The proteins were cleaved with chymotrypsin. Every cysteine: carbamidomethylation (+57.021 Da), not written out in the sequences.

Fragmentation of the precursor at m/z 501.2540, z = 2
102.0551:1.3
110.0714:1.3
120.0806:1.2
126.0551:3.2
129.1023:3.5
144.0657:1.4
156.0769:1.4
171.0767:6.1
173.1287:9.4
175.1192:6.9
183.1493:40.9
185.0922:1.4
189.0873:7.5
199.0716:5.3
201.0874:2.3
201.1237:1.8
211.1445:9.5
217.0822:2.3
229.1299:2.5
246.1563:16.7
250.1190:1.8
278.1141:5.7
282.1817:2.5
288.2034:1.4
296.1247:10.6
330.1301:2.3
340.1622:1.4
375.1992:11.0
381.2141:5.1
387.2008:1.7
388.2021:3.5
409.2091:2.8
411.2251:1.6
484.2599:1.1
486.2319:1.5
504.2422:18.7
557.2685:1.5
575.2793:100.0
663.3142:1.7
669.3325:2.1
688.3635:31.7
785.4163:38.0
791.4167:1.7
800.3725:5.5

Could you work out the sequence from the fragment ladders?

With m/z 501.2540 and charge 2+, the precursor has a neutral mass of 1000.493 Da.

y ladder, read from the C-terminal end, beginning with water plus a proton (19.018):
y1 175.1192: +156.1014 = R
y2 246.1563: +71.0371 = A
y3 375.1992: +129.0429 = E
y4 504.2422: +129.0430 = E
y5 575.2793: +71.0371 = A
y6 688.3635: +113.0842 = L/I
y7 785.4163: +97.0528 = P
What remains between the final y ion and the whole peptide (MH+)? 216.08 = a gap that could be D + T, or E + S

Result: [216.08 Da]PLAEEAR, incomplete where a mass is shown. L is written for L/I.

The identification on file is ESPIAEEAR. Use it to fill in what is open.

216.08: ES, 216.075 by calculation
Whole peptide: calculated 1000.483 Da, measured 1000.493.

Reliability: fairly confident, 90%
Fragment matches: 102.0551: a1, 175.1192: y1, 183.1493: internal PI-28, 185.0922: internal SP, 189.0873: a2, 199.0716: b2-18, 201.0874: internal AE, 211.1445: internal PI, 217.0822: b2, 229.1299: y2-17, 246.1563: y2, 282.1817: internal PIA, 296.1247: b3-18, 330.1301: internal AEE, 375.1992: y3, 409.2091: b4-18, 411.2251: internal PIAE, 486.2319: y4-18, 504.2422: y4, 557.2685: y5-18, 575.2793: y5, 688.3635: y6, 785.4163: y7